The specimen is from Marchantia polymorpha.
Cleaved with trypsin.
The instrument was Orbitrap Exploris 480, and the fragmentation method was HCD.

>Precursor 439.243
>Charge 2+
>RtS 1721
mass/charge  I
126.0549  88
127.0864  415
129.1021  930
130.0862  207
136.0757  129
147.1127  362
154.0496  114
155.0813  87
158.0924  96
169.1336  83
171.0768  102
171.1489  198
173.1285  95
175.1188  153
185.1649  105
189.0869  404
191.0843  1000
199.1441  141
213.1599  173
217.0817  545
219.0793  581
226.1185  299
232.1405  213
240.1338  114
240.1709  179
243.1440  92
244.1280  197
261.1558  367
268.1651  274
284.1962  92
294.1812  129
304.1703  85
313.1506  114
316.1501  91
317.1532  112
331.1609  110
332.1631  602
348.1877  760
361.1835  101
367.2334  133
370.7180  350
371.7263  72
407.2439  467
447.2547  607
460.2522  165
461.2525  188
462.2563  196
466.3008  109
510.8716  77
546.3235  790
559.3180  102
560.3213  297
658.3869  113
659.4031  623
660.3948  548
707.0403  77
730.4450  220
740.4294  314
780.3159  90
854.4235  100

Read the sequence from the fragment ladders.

The neutral mass is 876.471 Da for the 2+ precursor at m/z 439.243.

Reading the y ions from the C-terminus, with water plus a proton (19.018) as the start:
y1 147.1127: +128.0949 = K
y2 261.1558: +114.0431 = N
y3 348.1877: +87.0319 = S
y4 447.2547: +99.0670 = V
y5 546.3235: +99.0688 = V
y6 659.4031: +113.0796 = L/I
y7 730.4450: +71.0419 = A
MH+ minus the last y ion: 147.03 = M(+15.99)

b ladder, read from the N-terminal end, beginning with a proton (1.007):
b2 219.0793: +218.0720 = perhaps A + M(+15.99), or M + S (order unknown)
b3 332.1631: +113.0838 = L/I

Spectrum assigned to M(ox)ALVVSNK (calc. 876.474 Da). Note that the steps do not separate L from I.

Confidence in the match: 99%
Assigned peaks: 129.1021 is y1-H2O; 130.0862 is y1-NH3; 147.1127 is y1; 155.0813 is b2-CH4SO; 171.1489 is int(VV-CO); 185.1649 is int(LV-CO); 191.0843 is a2; 199.1441 is int(VV); 213.1599 is int(LV); 219.0793 is b2; 243.1440 is y2-H2O; 244.1280 is y2-NH3; 261.1558 is y2; 268.1651 is b3-CH4SO; 284.1962 is int(ALV); 304.1703 is a3; 331.1609 is y3-NH3; 332.1631 is b3; 348.1877 is y3; 367.2334 is b4-CH4SO; 407.2439 is p-CH4SO++; 447.2547 is y4; 466.3008 is b5-CH4SO; 546.3235 is y5; 659.4031 is y6; 730.4450 is y7
Probably co-isolated: SEVVVEGR [z=2] - 175.1188 is y1; 217.0817 is b2; 232.1405 is y2; 316.1501 is b3; 361.1835 is y3; 460.2522 is y4; 559.3180 is y5; 658.3869 is y6